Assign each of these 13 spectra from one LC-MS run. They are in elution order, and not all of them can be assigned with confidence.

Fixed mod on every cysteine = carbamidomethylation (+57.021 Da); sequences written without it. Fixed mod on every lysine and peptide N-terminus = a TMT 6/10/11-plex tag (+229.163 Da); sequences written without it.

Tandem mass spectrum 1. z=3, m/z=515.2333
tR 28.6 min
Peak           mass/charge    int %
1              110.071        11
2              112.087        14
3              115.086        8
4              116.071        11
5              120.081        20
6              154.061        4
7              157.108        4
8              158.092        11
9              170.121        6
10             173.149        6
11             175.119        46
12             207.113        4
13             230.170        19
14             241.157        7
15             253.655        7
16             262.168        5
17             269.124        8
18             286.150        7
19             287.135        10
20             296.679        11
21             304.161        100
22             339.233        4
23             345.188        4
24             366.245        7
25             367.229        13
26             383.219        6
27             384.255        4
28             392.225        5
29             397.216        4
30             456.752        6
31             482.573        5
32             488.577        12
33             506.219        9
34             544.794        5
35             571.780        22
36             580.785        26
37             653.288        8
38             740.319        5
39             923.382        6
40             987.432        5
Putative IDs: {"HRS[+79.9663]NSFSDER": "secure"}
Molecular formula: C57[13C]4H96N20[15N]O24P; Share of listed intensity explained: 72%; Protein: Neuroblast differentiation-associated protein AHNAK (AHNAK, Q09666); Residues the ladder does not order: S3-N4, S7-D8
Interpreted peaks:
imm H	110.07
imm R-17	112.09
imm F	120.08
y1-18	157.11
y1-17	158.09
y1	175.12
intact tag	230.17
b2-17^2+	253.66
b2^2+	262.17
y2-18	286.15
y2-17	287.14
b3-98^2+	296.68
y2	304.16
a1	339.23
b1	367.23
b5-98^2+	397.22
precursor-98^3+	482.57
y4	506.22
b8-98^2+	571.78
y5	653.29
y6	740.32
y8-98	923.38

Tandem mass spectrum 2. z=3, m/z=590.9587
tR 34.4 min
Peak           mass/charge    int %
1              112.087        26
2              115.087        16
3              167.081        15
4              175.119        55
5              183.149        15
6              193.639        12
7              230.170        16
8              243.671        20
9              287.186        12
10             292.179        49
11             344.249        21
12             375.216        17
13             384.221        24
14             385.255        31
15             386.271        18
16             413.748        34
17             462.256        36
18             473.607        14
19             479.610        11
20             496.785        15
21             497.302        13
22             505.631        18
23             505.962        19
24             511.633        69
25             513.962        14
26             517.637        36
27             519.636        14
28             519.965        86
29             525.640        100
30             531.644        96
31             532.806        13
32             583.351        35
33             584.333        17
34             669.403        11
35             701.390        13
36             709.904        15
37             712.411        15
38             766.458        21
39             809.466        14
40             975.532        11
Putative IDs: {"RQS[+79.9663]PS[+79.9663]PSTRPIR": "probable"}
Molecular formula: C65[13C]4H122N23[15N]O26P2; Share of listed intensity explained: 31%; Protein: Serine/arginine repetitive matrix protein 1 (SRRM1, Q8IYB3); Residues the ladder does not order: Q2-S5, P6-R9, P10-I11
Interpreted peaks:
imm R-17	112.09
y1	175.12
b1^2+	193.64
intact tag	230.17
b3-98^2+	292.18
y3	385.26
b1	386.27
y7^2+	413.75
y9-98^2+	496.79
b2-17	497.30
b3-98	583.35
y6-17	712.41
y7-17	809.47

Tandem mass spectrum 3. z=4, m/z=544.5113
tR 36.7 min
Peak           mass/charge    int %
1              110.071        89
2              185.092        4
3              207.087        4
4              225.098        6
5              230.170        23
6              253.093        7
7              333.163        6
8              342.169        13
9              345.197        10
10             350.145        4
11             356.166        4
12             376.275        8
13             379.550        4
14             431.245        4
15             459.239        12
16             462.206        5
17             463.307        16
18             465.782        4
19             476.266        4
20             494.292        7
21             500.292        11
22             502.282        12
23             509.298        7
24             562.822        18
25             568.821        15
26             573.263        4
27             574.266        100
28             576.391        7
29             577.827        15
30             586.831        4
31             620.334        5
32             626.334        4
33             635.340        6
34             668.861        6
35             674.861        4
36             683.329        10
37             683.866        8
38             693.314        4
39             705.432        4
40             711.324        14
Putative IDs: {"DNDHPDHSS[+79.9663]RELSK": "favoured", "DNDHPDHS[+79.9663]SRELSK": "outside chance"}
The site of the modification is ambiguous.
Protein: Alpha-(1,6)-fucosyltransferase (FUT8, Q9BYC5)
Interpreted peaks, taking the likeliest candidate:
imm H	110.07
internal HS-18	207.09
internal HS	225.10
intact tag	230.17
internal DH	253.09
b1	345.20
internal DHP	350.15
b4^2+	356.17
y1	376.28
a2	431.25
b2	459.24
b6^2+	462.21
y2	463.31
y6-98^2+	465.78
y7-98^2+	509.30
b3	574.27
y3	576.39
y8-98^2+	577.83
y9-98^2+	635.34
a4	683.33
y10-98^2+	683.87
b4-18	693.31
y4	705.43
b4	711.32

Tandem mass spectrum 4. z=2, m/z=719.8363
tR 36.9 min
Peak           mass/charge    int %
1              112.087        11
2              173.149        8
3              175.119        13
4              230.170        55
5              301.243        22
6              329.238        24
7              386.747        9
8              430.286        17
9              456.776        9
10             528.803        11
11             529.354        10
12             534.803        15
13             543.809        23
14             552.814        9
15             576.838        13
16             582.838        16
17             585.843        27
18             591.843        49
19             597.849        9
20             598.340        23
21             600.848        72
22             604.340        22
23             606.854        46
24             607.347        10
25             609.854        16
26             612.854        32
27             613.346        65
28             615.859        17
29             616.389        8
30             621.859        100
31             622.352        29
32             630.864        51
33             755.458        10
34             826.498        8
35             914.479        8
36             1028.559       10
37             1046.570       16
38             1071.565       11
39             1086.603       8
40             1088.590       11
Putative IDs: {"VTVSRAS[+79.9663]S[+79.9663]SR": "outside chance", "VTVSRAS[+79.9663]SS[+79.9663]R": "outside chance", "VTVSRASS[+79.9663]S[+79.9663]R": "outside chance"}
The site of the modification is ambiguous.
Protein: Lamin-B1 (LMNB1, P20700)
Interpreted peaks, taking the likeliest candidate:
imm R-17	112.09
y1	175.12
intact tag	230.17
a1	301.24
b1	329.24
b5^2+	386.75
b2	430.29
b7-98^2+	456.78
b3	529.35
b4	616.39
b5-17	755.46
b6-17	826.50

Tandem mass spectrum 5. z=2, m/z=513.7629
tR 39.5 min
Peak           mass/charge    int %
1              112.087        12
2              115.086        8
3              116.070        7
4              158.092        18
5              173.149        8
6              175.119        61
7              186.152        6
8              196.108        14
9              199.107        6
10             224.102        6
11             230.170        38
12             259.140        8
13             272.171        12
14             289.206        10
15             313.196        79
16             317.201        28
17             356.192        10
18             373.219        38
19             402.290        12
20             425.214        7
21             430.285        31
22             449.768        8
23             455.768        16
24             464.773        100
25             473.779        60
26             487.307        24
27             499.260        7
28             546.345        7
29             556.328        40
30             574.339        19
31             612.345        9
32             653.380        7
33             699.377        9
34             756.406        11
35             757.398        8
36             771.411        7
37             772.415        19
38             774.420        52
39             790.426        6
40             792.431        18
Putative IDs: {"LSASS[+79.9663]PR": "favoured", "LSAS[+79.9663]SPR": "outside chance", "SLAS[+79.9663]SPR": "outside chance"}
Interpreted peaks, taking the likeliest candidate:
imm R-17	112.09
y1-17	158.09
y1	175.12
intact tag	230.17
y2	272.17
a2	402.29
b2	430.29
precursor-98^2+	464.77
y5-98	499.26

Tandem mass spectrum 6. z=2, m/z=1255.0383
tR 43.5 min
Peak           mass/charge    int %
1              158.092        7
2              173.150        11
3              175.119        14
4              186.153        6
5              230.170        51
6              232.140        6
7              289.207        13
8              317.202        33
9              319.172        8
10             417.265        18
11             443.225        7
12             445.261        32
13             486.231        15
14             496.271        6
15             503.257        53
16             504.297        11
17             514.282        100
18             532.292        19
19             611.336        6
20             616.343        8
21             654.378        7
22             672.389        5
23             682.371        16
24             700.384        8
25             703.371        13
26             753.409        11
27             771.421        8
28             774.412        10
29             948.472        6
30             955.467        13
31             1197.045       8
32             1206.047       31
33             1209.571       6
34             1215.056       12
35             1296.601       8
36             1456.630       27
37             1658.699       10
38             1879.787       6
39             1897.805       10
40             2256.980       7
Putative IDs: {"SQSPAAS[+79.9663]DCSSSSSSASLPSSGR": "favoured", "SQS[+79.9663]PAASDCSSSSSSASLPSSGR": "outside chance"}
The site of the modification is ambiguous.
Protein: BAG family molecular chaperone regulator 3 (BAG3, O95817)
Interpreted peaks, taking the likeliest candidate:
y1-17	158.09
y1	175.12
intact tag	230.17
y2	232.14
a1	289.21
b1	317.20
y3	319.17
a2	417.27
b2	445.26
y5-17	486.23
y5	503.26
a3	504.30
b3-18	514.28
b3	532.29
b4-18	611.34
y6	616.34
a5	672.39
b5-18	682.37
b5	700.38
y7	703.37
b6-18	753.41
b6	771.42
y8	774.41
y10	948.47
b8-98	955.47
precursor-98^2+	1206.05
y13	1209.57
y14	1296.60
y15	1456.63

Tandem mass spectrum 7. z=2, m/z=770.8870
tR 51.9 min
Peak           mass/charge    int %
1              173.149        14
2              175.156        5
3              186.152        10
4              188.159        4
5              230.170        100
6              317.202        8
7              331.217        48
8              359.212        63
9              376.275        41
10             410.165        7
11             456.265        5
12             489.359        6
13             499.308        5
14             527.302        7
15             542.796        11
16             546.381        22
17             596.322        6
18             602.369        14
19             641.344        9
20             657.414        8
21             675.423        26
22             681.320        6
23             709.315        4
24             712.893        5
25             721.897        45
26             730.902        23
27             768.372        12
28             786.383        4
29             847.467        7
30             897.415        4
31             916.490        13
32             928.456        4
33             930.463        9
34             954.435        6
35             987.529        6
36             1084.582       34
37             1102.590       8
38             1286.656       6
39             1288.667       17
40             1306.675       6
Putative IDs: {"EPAS[+79.9663]GDEGIK": "secure"}
Molecular formula: C57[13C]8H108N13[15N]2O25P; Share of listed intensity explained: 74%; Protein: Proliferation marker protein Ki-67 (MKI67, P46013); Residues the ladder does not order: G5-D6
Interpreted peaks:
intact tag	230.17
a1	331.22
b1	359.21
y1	376.28
b2	456.27
y2	489.36
a3	499.31
b3	527.30
y9-98^2+	542.80
y3	546.38
b4-98	596.32
y4-18	657.41
y4	675.42
precursor-98^2+	721.90
b6-98	768.37
y6	847.47
b7-98	897.42
y7-98	916.49
b8-98	954.44
y8-98	987.53
y9-98	1084.58

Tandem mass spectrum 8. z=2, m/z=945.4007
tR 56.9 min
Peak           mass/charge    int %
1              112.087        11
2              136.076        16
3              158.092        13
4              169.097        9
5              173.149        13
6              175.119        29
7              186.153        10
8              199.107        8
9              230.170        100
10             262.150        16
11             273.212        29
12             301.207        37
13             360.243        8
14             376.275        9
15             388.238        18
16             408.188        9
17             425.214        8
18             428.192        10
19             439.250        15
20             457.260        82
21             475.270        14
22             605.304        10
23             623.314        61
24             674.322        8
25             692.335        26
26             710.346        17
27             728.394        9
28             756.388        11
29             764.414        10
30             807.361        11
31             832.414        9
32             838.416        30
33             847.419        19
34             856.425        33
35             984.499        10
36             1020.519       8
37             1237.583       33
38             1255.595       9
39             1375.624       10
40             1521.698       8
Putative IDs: {"ASS[+79.9663]PGYIDS[+79.9663]PTYSR": "probable", "ASSPGY[+79.9663]IDS[+79.9663]PTYSR": "outside chance"}
The site of the modification is ambiguous.
Molecular formula: C73[13C]4H119N18[15N]O32P2; Share of listed intensity explained: 66%; Protein: Actin-binding LIM protein 3 (ABLIM3, O94929); Residues the ladder does not order: S3-S9, P10-T11
Interpreted peaks, taking the likeliest candidate:
imm R-17	112.09
imm Y	136.08
y1-17	158.09
y1	175.12
internal PT	199.11
intact tag	230.17
y2	262.15
a1	273.21
b1	301.21
a2	360.24
b2	388.24
y3-17	408.19
y3	425.21
b3-98	457.26
y5-18	605.30
y5	623.31
y6-98	692.34
y7-98	807.36
y11-98	1237.58

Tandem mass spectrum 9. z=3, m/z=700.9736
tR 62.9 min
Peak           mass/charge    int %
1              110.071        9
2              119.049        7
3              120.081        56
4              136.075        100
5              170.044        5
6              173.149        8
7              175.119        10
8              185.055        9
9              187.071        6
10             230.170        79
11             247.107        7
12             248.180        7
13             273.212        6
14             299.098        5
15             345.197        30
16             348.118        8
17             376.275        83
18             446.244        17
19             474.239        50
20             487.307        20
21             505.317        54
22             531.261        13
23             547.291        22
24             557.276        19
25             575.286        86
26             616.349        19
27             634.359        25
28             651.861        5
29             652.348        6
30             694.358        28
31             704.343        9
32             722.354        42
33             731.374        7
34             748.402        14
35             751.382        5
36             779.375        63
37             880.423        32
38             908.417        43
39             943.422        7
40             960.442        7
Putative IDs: {"DETFGEYS[+79.9663]DNEEK": "probable", "DETFGEY[+79.9663]SDNEEK": "outside chance"}
The site of the modification is ambiguous.
Molecular formula: C81[13C]8H132N17[15N]2O37P; Share of listed intensity explained: 88%; Residues the ladder does not order: Y7-D9
Interpreted peaks, taking the likeliest candidate:
imm F	120.08
imm Y	136.08
internal GE	187.07
intact tag	230.17
b1	345.20
y1	376.28
a2	446.24
b2	474.24
y2-18	487.31
y2	505.32
a3	547.29
b3-18	557.28
b3	575.29
y3-18	616.35
y3	634.36
a4	694.36
b4-18	704.34
b4	722.35
y4-17	731.37
y4	748.40
a5	751.38
b5	779.38
a6	880.42
b6	908.42

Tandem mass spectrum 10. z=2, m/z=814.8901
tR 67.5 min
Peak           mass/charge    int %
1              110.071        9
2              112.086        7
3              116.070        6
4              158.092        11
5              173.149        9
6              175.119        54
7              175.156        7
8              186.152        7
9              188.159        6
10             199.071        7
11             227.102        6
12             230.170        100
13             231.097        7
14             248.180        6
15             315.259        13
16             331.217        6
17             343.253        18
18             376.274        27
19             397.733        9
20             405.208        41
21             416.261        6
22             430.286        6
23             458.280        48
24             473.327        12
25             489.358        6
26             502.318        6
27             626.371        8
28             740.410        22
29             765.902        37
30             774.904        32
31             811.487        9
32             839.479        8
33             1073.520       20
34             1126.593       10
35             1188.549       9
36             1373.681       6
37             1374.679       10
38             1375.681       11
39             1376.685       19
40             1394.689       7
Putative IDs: {"LDVS[+79.9663]NVATDTER": "secure"}
Molecular formula: C61[13C]4H111N17[15N]O28P; Share of listed intensity explained: 64%; Protein: Lipopolysaccharide-responsive and beige-like anchor protein (LRBA, P50851); Residues the ladder does not order: V3-D9, T10-E11
Interpreted peaks:
imm R-17	112.09
y1-17	158.09
y1	175.12
intact tag	230.17
internal TE	231.10
a1	315.26
b1	343.25
y3	405.21
a2	430.29
b2	458.28
b4-98	626.37
b5-98	740.41
precursor-98^2+	765.90
b6-98	839.48
y10-98	1073.52
b9-98	1126.59
y11-98	1188.55

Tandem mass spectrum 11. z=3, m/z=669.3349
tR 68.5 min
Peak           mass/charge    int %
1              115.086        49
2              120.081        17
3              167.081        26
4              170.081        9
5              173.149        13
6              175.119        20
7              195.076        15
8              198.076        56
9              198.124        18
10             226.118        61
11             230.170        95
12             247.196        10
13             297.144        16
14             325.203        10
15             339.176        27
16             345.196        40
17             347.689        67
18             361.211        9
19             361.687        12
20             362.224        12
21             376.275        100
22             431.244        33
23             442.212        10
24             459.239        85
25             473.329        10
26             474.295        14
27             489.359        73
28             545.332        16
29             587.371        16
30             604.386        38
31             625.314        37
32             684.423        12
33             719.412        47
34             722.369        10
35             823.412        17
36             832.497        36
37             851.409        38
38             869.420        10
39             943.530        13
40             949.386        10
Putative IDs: {"DNPS[+79.9663]PEPQLDDIK": "secure"}
Molecular formula: C78[13C]8H139N18[15N]2O32P; Share of listed intensity explained: 62%; Protein: ELL-associated factor 1 (EAF1, Q96JC9); Residues the ladder does not order: P3-E6, P7-Q8
Interpreted peaks:
internal PQ-28	198.12
internal PQ	226.12
intact tag	230.17
b1	345.20
y1	376.28
a2	431.24
b2-17	442.21
b2	459.24
y2	489.36
y3	604.39
b4-98	625.31
y4	719.41
b5-98	722.37
y5	832.50
b6-98	851.41
y6-17	943.53
b6	949.39

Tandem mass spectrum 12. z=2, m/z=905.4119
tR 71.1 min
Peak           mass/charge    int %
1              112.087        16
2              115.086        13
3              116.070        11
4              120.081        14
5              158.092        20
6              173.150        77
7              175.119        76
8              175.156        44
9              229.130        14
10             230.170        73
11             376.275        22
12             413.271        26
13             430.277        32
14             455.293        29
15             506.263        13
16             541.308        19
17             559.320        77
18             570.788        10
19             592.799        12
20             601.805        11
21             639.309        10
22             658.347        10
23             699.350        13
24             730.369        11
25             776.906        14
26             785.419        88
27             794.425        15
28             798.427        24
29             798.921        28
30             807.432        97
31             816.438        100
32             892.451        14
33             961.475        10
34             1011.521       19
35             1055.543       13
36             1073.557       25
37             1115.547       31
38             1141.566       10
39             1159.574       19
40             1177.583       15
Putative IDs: {"S[+79.9663]RPTS[+79.9663]FADELAAR": "probable", "S[+79.9663]RPT[+79.9663]SFADELAAR": "outside chance"}
The site of the modification is ambiguous.
Molecular formula: C68[13C]4H119N20[15N]O29P2; Share of listed intensity explained: 36%; Residues the ladder does not order: S1-S5, F6-D8, L10-A12
Interpreted peaks, taking the likeliest candidate:
imm R-17	112.09
imm F	120.08
y1-17	158.09
y1	175.12
y2-17	229.13
intact tag	230.17
y4	430.28
b2-98	455.29
y5-18	541.31
y5	559.32
y12-98^2+	658.35
y8	892.45
y9-98	961.48
y11-98	1159.57

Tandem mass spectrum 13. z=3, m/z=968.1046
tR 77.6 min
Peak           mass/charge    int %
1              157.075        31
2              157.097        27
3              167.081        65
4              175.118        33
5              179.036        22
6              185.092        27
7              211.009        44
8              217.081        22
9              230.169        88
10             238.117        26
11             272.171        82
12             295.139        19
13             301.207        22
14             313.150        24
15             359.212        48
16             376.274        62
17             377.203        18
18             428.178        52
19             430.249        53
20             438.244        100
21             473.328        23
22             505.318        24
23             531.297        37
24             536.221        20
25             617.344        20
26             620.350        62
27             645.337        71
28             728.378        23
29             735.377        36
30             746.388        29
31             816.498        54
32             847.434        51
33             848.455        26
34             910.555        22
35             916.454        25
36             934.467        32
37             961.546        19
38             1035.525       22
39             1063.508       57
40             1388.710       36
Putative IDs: {"EATNTTSEPSAPSQDLLDLS[+79.9663]PS[+79.9663]PR": "probable"}
Molecular formula: C112[13C]4H191N30[15N]O51P2; Share of listed intensity explained: 65%; Protein: TOM1-like protein 1 (TOM1L1, O75674); Residues the ladder does not order: P9-S20, P21-S22
Interpreted peaks:
internal PS-28	157.10
internal PS-18	167.08
y1	175.12
internal PS	185.09
internal SE	217.08
intact tag	230.17
y2	272.17
internal PSQ-18	295.14
internal PSQ	313.15
b1	359.21
internal PSQD	428.18
b2	430.25
y4-98	438.24
b3	531.30
y4	536.22
a4	617.34
b4	645.34
b5-18	728.38
b5	746.39
b6	847.43
b7-18	916.45
b7	934.47
b8	1063.51

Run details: organism=Homo sapiens. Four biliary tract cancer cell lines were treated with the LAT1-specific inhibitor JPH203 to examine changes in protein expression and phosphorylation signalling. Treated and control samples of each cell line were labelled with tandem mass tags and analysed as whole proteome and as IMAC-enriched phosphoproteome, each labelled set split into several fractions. Conditions of this sample: strain: HuCCT1; material: biliary tract cancer cells; extract: IMAC phosphopeptide enrichment. The sample was digested using trypsin. Instrument used: Q Exactive.